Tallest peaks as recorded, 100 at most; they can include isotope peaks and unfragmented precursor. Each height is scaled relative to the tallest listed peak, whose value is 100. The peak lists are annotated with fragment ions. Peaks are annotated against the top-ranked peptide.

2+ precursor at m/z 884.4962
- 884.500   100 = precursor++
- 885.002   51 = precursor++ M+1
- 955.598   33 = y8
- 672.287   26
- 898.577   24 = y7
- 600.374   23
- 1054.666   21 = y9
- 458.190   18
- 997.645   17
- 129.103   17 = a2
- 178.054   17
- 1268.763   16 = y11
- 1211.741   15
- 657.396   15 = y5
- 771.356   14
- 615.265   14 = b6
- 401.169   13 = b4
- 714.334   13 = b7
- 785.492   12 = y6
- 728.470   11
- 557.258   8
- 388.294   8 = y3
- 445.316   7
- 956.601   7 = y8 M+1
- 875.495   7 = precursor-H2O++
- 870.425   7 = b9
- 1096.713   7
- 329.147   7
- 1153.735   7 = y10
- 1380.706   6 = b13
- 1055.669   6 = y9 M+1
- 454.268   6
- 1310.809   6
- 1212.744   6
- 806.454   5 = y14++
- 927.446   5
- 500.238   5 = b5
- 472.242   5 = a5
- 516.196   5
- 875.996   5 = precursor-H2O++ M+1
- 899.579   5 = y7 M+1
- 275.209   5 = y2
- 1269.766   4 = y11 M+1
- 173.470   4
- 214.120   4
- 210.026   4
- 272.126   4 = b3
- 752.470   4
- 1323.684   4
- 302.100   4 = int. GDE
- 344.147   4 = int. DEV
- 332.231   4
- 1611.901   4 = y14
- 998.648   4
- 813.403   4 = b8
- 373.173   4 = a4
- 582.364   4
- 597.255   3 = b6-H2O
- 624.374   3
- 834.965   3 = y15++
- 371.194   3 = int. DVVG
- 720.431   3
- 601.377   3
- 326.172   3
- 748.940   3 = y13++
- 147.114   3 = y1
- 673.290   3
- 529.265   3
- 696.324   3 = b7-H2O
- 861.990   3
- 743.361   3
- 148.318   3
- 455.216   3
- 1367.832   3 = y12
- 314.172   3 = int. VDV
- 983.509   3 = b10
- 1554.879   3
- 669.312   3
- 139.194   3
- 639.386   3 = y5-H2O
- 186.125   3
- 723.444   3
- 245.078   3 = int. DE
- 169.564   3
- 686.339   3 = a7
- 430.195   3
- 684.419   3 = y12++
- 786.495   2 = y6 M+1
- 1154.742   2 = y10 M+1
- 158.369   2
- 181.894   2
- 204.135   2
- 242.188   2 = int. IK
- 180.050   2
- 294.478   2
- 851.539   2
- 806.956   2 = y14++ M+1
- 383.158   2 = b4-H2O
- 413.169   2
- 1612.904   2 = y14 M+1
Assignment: VGDEVDVVGIKPD[+57.0215]IKK [20%] / VGDEVDVVGIK[+57.0215]PDIKK [20%] / [+57.0215]-VGDEVDVVGIKPDIKK [10%] / something unlisted [50%]
Precursor neutral mass: 1766.978 Da

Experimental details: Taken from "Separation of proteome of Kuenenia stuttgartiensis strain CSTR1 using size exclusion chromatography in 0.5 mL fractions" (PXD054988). The sample analysed here came from Candidatus Kuenenia stuttgartensis. Protease used: trypsin. Mass spectrometer Orbitrap Fusion, fragmentation HCD.